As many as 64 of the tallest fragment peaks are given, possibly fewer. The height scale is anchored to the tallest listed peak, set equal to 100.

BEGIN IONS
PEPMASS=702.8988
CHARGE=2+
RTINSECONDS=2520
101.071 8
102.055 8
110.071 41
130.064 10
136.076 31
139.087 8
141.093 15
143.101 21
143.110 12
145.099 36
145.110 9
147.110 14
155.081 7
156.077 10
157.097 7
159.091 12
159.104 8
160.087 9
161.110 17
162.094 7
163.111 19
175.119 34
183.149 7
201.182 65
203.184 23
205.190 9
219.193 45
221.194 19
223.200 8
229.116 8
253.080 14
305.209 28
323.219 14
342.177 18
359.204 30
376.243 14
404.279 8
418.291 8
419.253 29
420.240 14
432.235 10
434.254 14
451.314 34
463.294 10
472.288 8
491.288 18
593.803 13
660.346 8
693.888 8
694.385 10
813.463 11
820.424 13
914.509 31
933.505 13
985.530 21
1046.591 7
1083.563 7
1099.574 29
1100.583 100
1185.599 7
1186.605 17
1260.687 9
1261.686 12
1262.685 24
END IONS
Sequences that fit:
- (+304.21)-WTNNLLPSR [confident, 99%]
Formula: C56[13C]7H101N18[15N]O17 | Theoretical neutral mass: 1403.7828 Da | Precursor error: +0.2 ppm | Cleavages seen: 6 of 8 | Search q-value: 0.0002 | Protein match: Ribosomal protein S24 (C7M84_020799, A0A423SB40) | Taxon: Penaeus vannamei | Measured neutral mass: 1403.783 Da
Assigned peaks: imm W at 159.091; y1 at 175.119; y3-17 at 342.177; y3 at 359.204; a1 at 463.294; y4 at 472.288; b1 at 491.288; precursor-18(2+) at 693.888; precursor-17(2+) at 694.385; y7 at 813.463; b4 at 820.424; y8 at 914.509; b5 at 933.505; b6 at 1046.591

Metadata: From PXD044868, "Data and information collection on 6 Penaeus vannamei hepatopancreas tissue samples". The biological source of the sample is Penaeus vannamei. The digesting enzyme was trypsin. Recorded on Q Exactive HF.